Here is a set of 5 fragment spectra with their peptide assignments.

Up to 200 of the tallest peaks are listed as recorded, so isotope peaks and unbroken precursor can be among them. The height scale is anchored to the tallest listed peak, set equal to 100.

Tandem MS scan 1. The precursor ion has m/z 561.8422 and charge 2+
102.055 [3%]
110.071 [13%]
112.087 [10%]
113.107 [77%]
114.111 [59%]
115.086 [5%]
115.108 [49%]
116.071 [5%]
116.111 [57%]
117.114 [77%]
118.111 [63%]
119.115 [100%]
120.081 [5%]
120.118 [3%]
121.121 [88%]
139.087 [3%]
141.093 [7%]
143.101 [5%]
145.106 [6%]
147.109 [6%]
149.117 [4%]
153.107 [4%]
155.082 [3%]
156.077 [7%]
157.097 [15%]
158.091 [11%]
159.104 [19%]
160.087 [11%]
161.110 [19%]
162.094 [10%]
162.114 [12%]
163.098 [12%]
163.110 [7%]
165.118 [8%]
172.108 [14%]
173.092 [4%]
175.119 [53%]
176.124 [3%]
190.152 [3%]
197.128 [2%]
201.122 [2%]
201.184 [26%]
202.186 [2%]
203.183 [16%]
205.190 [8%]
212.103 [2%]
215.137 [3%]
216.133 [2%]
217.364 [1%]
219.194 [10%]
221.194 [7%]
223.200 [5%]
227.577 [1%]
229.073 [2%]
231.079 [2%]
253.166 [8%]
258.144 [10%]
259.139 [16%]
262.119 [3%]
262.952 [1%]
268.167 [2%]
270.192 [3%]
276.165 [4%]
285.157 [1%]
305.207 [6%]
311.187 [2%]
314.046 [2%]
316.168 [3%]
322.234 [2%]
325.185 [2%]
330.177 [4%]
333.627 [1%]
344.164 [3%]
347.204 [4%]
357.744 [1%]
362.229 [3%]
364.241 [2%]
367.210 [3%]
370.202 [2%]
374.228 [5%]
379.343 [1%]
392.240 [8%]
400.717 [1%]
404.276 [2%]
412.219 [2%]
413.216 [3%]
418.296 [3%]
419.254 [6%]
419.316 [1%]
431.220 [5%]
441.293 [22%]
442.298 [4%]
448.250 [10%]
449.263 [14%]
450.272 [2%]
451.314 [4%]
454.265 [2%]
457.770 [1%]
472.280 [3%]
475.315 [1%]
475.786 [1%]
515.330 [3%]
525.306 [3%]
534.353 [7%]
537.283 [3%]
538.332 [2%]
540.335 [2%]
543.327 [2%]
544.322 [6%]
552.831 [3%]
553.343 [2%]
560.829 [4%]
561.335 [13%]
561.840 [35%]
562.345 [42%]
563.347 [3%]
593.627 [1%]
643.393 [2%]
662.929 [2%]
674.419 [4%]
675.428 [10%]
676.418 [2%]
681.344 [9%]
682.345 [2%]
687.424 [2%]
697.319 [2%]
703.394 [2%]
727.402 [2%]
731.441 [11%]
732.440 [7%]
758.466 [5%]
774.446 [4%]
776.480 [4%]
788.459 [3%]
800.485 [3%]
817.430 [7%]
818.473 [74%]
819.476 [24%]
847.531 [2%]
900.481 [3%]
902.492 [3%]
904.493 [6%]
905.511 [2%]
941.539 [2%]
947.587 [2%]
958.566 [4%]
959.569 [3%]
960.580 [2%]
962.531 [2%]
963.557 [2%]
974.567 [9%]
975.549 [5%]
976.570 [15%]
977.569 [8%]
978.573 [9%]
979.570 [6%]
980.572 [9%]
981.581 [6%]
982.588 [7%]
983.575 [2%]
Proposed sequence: [iTRAQ8plex]-SGLLTATR
Posterior probability: 0.99
Precursor mass error: -1.1 ppm | Protein's organism: Phaeodactylum tricornutum | Stretches of unproven order: none
Peak identities:
- immonium R-NH3, 112.087
- tag reporter, 113.107
- tag reporter, 114.111
- tag reporter, 115.108
- tag reporter, 116.111
- tag reporter, 117.114
- tag reporter, 118.111
- tag reporter, 119.115
- tag reporter, 120.118
- tag reporter, 121.121
- y1-NH3, 158.091
- y1, 175.119
- y1 M+1, 176.124
- y2-NH3, 259.139
- y2, 276.165
- y3-NH3, 330.177
- y3, 347.204
- b1, 392.240
- y4-NH3, 431.220
- y4, 448.250
- b2, 449.263
- a3, 534.353
- y5-H2O, 543.327
- prec-H2O++, 552.831
- prec++, 561.840
- prec++ M+1, 562.345
- y6, 674.419
- b4, 675.428
- y7, 731.441
- y7 M+1, 732.440
- b5-H2O, 758.466
- b5, 776.480
- b6, 847.531

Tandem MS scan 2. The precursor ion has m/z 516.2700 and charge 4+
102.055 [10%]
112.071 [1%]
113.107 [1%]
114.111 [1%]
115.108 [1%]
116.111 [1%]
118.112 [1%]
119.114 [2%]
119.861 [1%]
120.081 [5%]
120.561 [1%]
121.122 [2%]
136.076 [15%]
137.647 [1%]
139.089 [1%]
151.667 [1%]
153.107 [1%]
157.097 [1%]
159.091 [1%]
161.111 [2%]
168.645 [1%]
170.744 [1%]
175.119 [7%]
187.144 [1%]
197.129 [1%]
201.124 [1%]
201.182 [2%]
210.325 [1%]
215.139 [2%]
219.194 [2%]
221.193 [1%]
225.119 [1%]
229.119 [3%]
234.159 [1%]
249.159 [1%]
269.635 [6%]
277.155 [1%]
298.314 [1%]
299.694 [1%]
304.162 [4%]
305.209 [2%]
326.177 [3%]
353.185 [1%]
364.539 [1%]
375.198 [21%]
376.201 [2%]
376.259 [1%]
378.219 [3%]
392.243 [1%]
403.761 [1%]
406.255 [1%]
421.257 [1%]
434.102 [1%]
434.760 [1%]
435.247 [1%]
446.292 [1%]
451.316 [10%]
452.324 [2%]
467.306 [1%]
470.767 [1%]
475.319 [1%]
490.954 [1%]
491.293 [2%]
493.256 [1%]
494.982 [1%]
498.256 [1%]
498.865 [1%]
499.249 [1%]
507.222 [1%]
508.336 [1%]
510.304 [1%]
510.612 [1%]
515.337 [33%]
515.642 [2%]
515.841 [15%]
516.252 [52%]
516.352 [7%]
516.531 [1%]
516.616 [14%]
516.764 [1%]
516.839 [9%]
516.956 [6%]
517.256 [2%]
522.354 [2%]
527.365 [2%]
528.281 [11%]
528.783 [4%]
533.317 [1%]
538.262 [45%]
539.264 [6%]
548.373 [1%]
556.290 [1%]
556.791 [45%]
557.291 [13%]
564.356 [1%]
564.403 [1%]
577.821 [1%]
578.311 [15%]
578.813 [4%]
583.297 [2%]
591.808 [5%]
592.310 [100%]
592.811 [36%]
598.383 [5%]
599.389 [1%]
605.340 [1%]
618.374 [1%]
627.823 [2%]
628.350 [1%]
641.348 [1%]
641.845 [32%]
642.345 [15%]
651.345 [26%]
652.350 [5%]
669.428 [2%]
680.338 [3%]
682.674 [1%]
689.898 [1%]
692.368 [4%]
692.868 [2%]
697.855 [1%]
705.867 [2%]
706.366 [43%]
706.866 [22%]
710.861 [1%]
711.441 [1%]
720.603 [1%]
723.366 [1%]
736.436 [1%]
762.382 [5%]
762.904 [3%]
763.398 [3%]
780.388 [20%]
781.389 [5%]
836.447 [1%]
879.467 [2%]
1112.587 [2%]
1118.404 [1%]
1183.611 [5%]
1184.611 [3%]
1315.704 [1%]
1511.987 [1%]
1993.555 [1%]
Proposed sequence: [iTRAQ8plex]-RFNFADGAVELYAER
Posterior probability: 0.99
Precursor mass error: -3.8 ppm | Protein's organism: Phaeodactylum tricornutum | Stretches of unproven order: R1-F4
Peak identities:
- immonium E, 102.055
- tag reporter, 113.107
- tag reporter, 114.111
- tag reporter, 115.108
- tag reporter, 116.111
- tag reporter, 118.112
- tag reporter, 119.114
- tag reporter, 121.122
- immonium Y, 136.076
- y1, 175.119
- int VE-CO, 201.124
- int VE, 229.119
- int LY-CO, 249.159
- y4++, 269.635
- int LY, 277.155
- y2, 304.162
- y5++, 326.177
- y3, 375.198
- y3 M+1, 376.201
- b4++, 435.247
- b5++, 470.767
- b6++, 528.281
- b6++ M+1, 528.783
- y4, 538.262
- y4 M+1, 539.264
- b7++, 556.791
- b7++ M+1, 557.291
- b8-H2O++, 583.297
- b8++, 592.310
- b8++ M+1, 592.811
- b9++, 641.845
- b9++ M+1, 642.345
- y5, 651.345
- y5 M+1, 652.350
- b10-NH3++, 697.855
- b10++, 706.366
- b10++ M+1, 706.866
- y6-H2O, 762.382
- b11++, 762.904
- y6, 780.388
- y6 M+1, 781.389
- y7, 879.467
- b7, 1112.587
- b8, 1183.611
- b8 M+1, 1184.611

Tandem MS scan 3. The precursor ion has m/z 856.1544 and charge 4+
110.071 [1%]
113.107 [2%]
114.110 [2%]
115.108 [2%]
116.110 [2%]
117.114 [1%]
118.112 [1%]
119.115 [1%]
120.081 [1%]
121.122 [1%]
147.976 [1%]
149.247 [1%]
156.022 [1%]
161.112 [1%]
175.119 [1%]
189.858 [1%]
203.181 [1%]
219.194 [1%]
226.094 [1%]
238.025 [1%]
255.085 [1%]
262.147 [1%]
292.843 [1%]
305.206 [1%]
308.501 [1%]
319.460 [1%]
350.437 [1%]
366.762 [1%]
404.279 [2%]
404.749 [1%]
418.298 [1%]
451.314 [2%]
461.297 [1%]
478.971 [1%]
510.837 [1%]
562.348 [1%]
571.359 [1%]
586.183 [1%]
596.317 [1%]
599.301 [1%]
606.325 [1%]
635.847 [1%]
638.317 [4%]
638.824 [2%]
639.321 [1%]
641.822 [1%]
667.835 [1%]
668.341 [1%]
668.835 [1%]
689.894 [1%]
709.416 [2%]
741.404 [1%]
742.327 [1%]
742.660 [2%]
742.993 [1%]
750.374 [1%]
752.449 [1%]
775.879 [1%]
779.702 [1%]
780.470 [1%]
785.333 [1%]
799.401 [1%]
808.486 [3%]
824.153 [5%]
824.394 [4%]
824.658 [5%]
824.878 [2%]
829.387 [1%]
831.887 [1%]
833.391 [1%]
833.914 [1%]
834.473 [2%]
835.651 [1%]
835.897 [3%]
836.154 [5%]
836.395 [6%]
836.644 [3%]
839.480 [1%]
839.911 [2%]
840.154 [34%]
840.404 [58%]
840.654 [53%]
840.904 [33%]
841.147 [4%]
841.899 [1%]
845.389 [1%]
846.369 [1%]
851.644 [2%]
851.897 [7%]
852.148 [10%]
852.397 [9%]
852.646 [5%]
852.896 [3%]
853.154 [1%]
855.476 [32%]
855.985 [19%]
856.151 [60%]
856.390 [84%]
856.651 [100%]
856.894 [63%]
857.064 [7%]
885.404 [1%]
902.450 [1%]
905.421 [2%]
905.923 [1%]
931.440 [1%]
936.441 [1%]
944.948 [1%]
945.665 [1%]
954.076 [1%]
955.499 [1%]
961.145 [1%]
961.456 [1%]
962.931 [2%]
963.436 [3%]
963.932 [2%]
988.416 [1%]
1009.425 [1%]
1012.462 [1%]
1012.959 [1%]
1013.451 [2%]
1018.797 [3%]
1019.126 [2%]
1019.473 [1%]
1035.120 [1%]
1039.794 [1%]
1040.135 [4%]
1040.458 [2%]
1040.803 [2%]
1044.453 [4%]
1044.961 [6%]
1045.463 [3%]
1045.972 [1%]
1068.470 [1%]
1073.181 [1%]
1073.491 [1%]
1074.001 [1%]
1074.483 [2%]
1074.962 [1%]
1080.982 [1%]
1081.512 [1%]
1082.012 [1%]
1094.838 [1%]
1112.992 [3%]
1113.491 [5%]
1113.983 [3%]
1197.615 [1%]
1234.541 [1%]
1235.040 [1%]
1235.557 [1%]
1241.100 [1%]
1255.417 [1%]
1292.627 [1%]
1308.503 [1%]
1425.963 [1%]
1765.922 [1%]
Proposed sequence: [iTRAQ8plex]-GVTFVM[Oxidation]NQHYDEFEEYRAPAM[Oxidation]FTFR
Posterior probability: 0.90
Precursor mass error: +1.0 ppm | Protein's organism: Phaeodactylum tricornutum | Stretches of unproven order: G1-V2, M6-Q8, E12-F13, Y16-F24
Peak identities:
- immonium H, 110.071
- tag reporter, 113.107
- tag reporter, 114.110
- tag reporter, 115.108
- tag reporter, 116.110
- tag reporter, 117.114
- tag reporter, 118.112
- tag reporter, 119.115
- tag reporter, 121.122
- y1, 175.119
- b2, 461.297
- b3, 562.348
- y10++, 638.317
- y10++ M+1, 638.824
- y10++ M+2, 639.321
- b9++, 667.835
- b9++ M+1, 668.341
- b4, 709.416
- y17+++, 742.327
- y17+++ M+1, 742.660
- y17+++ M+2, 742.993
- b5, 808.486
- y13-H2O++, 831.887
- prec-CH4SO++++, 840.154
- prec-CH4SO++++ M+1, 840.404
- prec-CH4SO++++ M+2, 840.654
- prec-CH4SO++++ M+3, 840.904
- prec-H2O++++, 851.644
- prec-NH3++++, 851.897
- prec-NH3++++ M+1, 852.148
- prec-NH3++++ M+2, 852.397
- prec-NH3++++ M+3, 852.646
- prec++++, 856.151
- y14++, 905.421
- y14++ M+1, 905.923
- b13-NH3++, 936.441
- b13++, 944.948
- y22+++, 954.076
- y15++, 962.931
- y15++ M+1, 963.436
- y15++ M+2, 963.932
- y16-CH4SO++, 1012.462
- y16-CH4SO++ M+1, 1012.959
- y16++, 1044.453
- y16++ M+1, 1044.961
- y16++ M+2, 1045.463
- y16++ M+3, 1045.972
- b15++, 1074.001
- y17-CH4SO++, 1080.982
- y17++, 1112.992
- y17++ M+1, 1113.491
- y17++ M+2, 1113.983
- b8, 1197.615

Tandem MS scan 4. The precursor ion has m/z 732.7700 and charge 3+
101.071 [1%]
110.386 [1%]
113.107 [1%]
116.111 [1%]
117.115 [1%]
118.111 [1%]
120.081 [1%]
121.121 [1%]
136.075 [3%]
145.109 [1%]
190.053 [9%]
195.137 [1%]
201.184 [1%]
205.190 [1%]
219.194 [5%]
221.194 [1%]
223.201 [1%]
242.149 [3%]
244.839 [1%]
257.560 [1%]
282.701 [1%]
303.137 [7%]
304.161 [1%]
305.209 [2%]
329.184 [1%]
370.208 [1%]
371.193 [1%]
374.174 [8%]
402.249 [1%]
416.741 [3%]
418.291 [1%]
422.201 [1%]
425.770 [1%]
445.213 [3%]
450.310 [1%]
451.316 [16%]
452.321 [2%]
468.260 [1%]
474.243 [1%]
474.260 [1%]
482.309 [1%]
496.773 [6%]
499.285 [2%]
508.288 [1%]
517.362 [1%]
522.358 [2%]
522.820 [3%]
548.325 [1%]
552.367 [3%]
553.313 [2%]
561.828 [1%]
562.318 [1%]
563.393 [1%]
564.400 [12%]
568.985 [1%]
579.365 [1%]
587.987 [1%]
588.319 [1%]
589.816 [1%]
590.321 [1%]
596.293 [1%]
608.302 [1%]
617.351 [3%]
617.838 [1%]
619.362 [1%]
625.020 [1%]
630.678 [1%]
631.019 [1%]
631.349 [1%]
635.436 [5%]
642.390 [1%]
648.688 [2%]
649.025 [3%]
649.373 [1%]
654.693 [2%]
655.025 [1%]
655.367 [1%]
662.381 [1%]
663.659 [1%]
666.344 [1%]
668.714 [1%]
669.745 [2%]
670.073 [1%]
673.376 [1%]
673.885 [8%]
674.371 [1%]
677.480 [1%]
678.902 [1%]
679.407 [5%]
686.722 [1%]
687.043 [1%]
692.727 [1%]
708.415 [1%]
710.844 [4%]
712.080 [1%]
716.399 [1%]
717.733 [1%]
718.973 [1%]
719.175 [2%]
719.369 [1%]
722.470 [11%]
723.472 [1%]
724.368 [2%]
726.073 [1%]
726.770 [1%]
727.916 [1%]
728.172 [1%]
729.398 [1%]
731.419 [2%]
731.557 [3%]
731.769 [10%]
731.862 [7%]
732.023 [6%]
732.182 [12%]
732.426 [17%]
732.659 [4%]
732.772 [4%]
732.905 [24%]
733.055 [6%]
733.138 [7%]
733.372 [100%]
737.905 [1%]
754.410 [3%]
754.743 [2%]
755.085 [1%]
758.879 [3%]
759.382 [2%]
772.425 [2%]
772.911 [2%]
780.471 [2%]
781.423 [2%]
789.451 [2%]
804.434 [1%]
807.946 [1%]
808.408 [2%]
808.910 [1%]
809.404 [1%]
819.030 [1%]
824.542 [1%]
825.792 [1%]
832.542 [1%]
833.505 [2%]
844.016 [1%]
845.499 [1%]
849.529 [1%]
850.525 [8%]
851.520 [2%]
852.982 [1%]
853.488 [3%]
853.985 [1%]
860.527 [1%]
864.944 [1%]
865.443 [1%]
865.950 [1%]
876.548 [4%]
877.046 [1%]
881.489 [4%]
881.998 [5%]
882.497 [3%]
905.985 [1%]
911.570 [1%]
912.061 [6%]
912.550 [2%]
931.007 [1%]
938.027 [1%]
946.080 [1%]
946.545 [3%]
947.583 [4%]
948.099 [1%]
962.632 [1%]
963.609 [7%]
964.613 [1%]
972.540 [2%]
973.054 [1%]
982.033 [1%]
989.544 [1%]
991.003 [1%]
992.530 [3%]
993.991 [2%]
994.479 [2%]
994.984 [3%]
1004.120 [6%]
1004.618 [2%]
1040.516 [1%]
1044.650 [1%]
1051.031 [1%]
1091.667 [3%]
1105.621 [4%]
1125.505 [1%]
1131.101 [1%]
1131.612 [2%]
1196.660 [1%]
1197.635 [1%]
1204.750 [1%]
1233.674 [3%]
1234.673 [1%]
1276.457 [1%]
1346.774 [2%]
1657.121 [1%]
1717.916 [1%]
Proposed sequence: [Acetyl]-M[Oxidation]LAADK[iTRAQ8plex]LQLQSALK[iTRAQ8plex]
Posterior probability: 0.99
Precursor mass error: +3.3 ppm | Protein's organism: Phaeodactylum tricornutum | Stretches of unproven order: none
Peak identities:
- immonium Q, 101.071
- tag reporter, 113.107
- tag reporter, 116.111
- tag reporter, 117.115
- tag reporter, 118.111
- tag reporter, 121.121
- b1, 190.053
- int LQ, 242.149
- y2++, 282.701
- b2, 303.137
- tag ion, 305.209
- int QLQ, 370.208
- int LAAD, 371.193
- b3, 374.174
- y5++, 425.770
- b4, 445.213
- y1, 451.316
- y1 M+1, 452.321
- y6++, 482.309
- b6++, 496.773
- b7++, 553.313
- y2, 564.400
- b8++, 617.351
- y3, 635.436
- y13+++, 669.745
- b9++, 673.885
- y4, 722.470
- y4 M+1, 723.472
- prec-H2O+++, 726.770
- b10-NH3++, 729.398
- b10++, 737.905
- b11-H2O++, 772.425
- b11-NH3++, 772.911
- b11++, 781.423
- b12-H2O++, 807.946
- y9++, 819.030
- y5-NH3, 833.505
- y5, 850.525
- y10++, 876.548
- y10++ M+1, 877.046
- y11++, 912.061
- y12++, 947.583
- y6, 963.609
- y6 M+1, 964.613
- b6, 992.530
- y13++, 1004.120
- y13++ M+1, 1004.618
- y7, 1091.667
- b7, 1105.621
- y8, 1204.750
- b8, 1233.674
- b8 M+1, 1234.673
- b9, 1346.774

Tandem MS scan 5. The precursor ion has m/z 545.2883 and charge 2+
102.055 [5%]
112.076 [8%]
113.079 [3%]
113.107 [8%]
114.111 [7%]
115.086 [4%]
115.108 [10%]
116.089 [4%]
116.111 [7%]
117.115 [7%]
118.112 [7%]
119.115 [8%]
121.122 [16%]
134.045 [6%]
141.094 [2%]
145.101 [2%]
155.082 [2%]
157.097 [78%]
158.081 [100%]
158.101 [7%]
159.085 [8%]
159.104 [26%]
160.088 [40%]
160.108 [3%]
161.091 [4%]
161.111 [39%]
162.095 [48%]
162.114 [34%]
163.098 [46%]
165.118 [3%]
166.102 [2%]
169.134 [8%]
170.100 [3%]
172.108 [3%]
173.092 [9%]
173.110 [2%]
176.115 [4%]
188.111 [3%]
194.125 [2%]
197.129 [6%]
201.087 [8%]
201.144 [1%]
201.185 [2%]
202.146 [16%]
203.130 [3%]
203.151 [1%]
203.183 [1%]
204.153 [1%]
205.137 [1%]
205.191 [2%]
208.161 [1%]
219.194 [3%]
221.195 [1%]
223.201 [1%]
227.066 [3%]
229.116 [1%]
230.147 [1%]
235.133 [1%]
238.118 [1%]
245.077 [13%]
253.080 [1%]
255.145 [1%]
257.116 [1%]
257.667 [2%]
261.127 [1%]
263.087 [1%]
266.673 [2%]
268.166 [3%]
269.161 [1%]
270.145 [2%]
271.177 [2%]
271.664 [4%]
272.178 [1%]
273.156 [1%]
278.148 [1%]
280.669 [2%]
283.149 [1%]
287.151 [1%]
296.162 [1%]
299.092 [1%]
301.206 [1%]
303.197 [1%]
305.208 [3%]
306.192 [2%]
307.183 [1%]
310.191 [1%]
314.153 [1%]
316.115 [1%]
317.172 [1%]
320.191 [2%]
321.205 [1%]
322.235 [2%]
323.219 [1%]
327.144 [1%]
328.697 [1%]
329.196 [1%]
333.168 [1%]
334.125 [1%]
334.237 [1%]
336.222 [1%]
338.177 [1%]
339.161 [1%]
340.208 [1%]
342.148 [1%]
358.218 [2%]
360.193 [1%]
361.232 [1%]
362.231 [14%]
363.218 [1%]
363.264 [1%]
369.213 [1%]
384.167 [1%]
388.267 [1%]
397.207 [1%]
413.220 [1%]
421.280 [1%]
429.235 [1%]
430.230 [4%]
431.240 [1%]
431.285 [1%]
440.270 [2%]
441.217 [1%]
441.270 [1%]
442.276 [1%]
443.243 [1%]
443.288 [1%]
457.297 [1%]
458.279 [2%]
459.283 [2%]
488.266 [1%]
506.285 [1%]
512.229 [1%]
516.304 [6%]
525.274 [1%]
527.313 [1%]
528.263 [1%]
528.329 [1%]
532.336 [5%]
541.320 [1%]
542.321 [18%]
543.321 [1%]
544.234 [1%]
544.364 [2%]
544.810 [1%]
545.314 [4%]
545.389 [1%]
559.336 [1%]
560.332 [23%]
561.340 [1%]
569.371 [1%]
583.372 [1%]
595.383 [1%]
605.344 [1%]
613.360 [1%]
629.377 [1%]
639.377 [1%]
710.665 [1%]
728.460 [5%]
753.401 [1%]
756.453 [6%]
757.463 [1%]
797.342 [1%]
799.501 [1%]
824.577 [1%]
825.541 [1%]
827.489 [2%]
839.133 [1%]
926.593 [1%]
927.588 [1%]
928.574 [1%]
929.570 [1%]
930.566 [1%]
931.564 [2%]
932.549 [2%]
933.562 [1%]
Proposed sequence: [iTRAQ8plex]-GPTPVAED
Posterior probability: 0.98
Precursor mass error: -3.3 ppm | Protein's organism: Phaeodactylum tricornutum | Stretches of unproven order: P2-T3, P4-V5
Peak identities:
- immonium E, 102.055
- tag reporter, 113.107
- tag reporter, 114.111
- tag reporter, 115.108
- tag reporter, 116.111
- tag reporter, 117.115
- tag reporter, 118.112
- tag reporter, 119.115
- tag reporter, 121.122
- y1, 134.045
- y2-H2O, 245.077
- y2, 263.087
- y3-H2O, 316.115
- y3, 334.125
- a1, 334.237
- b1, 362.231
- a2, 431.285
- y5-H2O, 512.229
- a3, 532.336
- b3-H2O, 542.321
- b3-H2O M+1, 543.321
- b3, 560.332
- b3 M+1, 561.340
- b4-H2O, 639.377
- a5, 728.460
- b5, 756.453
- b5 M+1, 757.463
- b6, 827.489

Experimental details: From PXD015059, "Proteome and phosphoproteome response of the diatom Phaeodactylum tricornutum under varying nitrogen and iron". In terms of species, the sample is from Phaeodactylum tricornutum. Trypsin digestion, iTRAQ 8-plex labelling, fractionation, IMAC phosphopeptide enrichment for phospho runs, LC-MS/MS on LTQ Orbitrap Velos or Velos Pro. Digestion enzyme: trypsin. MS instrument: LTQ Orbitrap Velos.